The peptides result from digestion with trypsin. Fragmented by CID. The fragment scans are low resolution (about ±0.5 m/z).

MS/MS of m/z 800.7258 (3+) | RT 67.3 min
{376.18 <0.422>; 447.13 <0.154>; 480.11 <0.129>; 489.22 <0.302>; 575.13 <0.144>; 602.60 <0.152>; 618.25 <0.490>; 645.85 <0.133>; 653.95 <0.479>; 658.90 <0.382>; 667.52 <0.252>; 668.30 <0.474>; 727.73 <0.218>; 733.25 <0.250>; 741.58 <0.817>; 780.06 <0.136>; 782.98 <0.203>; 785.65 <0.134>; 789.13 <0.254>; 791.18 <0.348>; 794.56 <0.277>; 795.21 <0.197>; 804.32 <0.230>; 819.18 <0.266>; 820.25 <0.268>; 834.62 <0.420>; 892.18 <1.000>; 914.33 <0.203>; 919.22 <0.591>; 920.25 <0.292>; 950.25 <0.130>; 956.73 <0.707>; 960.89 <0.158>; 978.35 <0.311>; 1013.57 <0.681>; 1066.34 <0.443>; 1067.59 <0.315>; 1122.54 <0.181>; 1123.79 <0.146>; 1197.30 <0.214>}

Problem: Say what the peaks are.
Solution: 376.18 is y1 +K[TMT6plex]; 489.22 is y2 +I; 618.25 is y3 +E; 733.25 is y4 +D; 804.32 is y5 +A; 919.22 is y6 +D; 1066.34 is y7 +F; 645.85 is y9++ +SH; 791.18 is y11++ +MC[Carbamidomethyl]; 960.89 is y14++ +PLE; 480.11 is b2 +[TMT6plex]-SY; 819.18 is b5 +PLE; 950.25 is b6 +M; 1197.30 is b8 +C[Carbamidomethyl]S; 668.30 is b9++ +H; 741.58 is b10++ +F; 834.62 is b12++ +DA; 892.18 is b13++ +D; 956.73 is b14++ +E; 658.90 is b9-H2O++; 602.60 is y8++ or y13-H2O+++; 794.56 is precursor-H2O+++; 920.25 is y6 M+1

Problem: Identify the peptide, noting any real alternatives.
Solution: [TMT6plex]-SYPLEMC[Carbamidomethyl]SHFDADEIK[TMT6plex]
How sure: 0.99
Not ruled out: none found